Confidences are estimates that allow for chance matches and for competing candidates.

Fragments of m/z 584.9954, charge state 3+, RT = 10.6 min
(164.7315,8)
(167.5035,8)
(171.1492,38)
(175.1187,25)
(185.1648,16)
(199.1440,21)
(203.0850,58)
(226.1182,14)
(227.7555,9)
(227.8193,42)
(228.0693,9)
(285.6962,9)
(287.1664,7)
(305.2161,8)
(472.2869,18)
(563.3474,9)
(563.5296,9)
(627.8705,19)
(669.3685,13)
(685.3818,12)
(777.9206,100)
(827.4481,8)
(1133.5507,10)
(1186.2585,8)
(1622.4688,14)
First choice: VVGQDEAVVAVANAVRR
Confidence: 0.90
Runners-up: none in contention
PTMs: none
Monoisotopic mass: 1751.9642 Da
Cleavages seen: 6 of 16
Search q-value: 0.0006
Neutral mass: 1751.964 Da
Residues the ladder does not order: G3-Q4, A7-R16
Peak assignments:
mz,ion
777.9206,y15++
171.1492,a2+
175.1187,y1+
199.1440,b2+
627.8705,y12++
685.3818,y13++
563.3474,y11++
827.4481,y16++

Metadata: Protease for the digest: trypsin. Which instrument? Orbitrap Exploris 240.